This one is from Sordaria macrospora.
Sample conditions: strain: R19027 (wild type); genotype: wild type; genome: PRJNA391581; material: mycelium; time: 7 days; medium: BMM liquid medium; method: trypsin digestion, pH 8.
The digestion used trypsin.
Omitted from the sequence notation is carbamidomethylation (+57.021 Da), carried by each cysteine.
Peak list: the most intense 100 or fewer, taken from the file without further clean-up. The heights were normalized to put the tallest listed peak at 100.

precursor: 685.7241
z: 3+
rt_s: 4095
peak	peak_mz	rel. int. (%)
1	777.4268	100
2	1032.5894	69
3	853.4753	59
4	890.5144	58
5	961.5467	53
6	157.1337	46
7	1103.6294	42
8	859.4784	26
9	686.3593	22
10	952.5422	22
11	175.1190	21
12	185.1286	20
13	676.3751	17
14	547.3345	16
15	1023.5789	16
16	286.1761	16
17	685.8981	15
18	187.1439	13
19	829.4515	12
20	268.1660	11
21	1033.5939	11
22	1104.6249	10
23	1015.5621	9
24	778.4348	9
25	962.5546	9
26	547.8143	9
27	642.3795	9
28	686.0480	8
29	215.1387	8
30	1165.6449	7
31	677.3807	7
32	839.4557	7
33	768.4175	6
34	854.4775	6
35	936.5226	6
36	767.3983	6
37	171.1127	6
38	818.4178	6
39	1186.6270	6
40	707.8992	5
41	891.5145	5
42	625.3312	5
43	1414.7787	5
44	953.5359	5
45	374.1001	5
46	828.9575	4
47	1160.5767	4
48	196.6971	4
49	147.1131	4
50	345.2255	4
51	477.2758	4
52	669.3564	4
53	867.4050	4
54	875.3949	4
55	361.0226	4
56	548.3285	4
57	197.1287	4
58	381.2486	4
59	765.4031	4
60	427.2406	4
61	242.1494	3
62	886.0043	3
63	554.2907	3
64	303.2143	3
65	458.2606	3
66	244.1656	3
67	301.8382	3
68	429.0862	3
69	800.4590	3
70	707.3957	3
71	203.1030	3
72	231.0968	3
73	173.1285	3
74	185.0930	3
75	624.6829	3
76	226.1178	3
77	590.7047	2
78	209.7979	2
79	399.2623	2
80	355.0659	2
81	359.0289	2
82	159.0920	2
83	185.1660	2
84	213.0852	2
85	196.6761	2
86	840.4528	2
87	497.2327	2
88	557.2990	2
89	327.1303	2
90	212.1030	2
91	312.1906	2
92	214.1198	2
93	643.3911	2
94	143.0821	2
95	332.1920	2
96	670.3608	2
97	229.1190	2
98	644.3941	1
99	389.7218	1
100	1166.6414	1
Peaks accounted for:
143.08	int. AA
157.13	a2
171.11	int. VA
175.12	y1
185.09	int. DP-CO
185.13	b2
187.14	int. IT-CO
197.13	int. IT-H2O
203.10	int. TE-CO
212.10	int. PN
213.09	int. DP
214.12	int. NV
215.14	int. IT
231.10	int. TE
242.15	int. VAA
268.17	b3-H2O
286.18	b3
303.21	y2
327.13	int. DPN
381.25	b4-H2O
399.26	b4
427.24	b8^2
458.26	int. TIKD
547.33	y4
547.81	b11^2
642.38	b6
676.38	y5
677.38	y5 13C
707.40	y13^2
777.43	y6
778.43	y6 13C
828.96	y15^2
853.48	b8
854.48	b8 13C
890.51	y7
891.51	y7 13C
952.54	b9
961.55	y8
962.55	y8 13C
1015.56	y9-NH3
1023.58	b10
1032.59	y9
1033.59	y9 13C
1103.63	y10
1104.62	y10 13C
1165.64	b12
1166.64	b12 13C
Leading candidate: AITIKDPNVAAAITEMIKR, probability 0.99
Mods: none | Formula: C90H159N25O27S | Monoisotopic mass: 2054.1558 Da | Precursor error: -2.6 ppm | Cleavages seen: 14 of 18 | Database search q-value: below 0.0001 | Taxon: Sordaria macrospora | Observed mass: 2054.150 Da